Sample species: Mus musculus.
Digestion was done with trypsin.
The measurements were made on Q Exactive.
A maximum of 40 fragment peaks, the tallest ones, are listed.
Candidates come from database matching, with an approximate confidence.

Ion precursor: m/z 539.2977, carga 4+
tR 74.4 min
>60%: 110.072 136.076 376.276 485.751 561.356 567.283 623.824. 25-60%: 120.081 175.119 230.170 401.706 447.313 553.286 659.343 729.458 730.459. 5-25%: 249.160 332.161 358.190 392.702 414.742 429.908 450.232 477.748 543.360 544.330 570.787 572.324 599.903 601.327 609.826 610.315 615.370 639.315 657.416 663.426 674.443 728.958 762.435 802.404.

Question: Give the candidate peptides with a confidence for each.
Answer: [TMT6plex]-AYHNSPAYLAYINAK[TMT6plex]
Match probability: 0.99

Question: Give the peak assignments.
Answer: 376.276 [y1], 447.313 [y2], 561.356 [y3], 674.443 [y4], 601.327 [b3], 358.190 [b4^2], 802.404 [b5], 401.706 [b5^2], 450.232 [b6^2], 485.751 [b7^2], 567.283 [b8^2], 623.824 [b9^2], 659.343 [b10^2], 544.330 [y3-17], 657.416 [y4-17], 392.702 [b5-18^2], 332.161 [internal PAY], 110.072 [immonium H], 136.076 [immonium Y], 230.170 [tag ion]

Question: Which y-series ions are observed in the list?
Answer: y1, y2, y3 and y4.

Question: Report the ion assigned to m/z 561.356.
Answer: That's y3 at m/z 561.356, in other words the last 3 residues (NAK), charge 1+.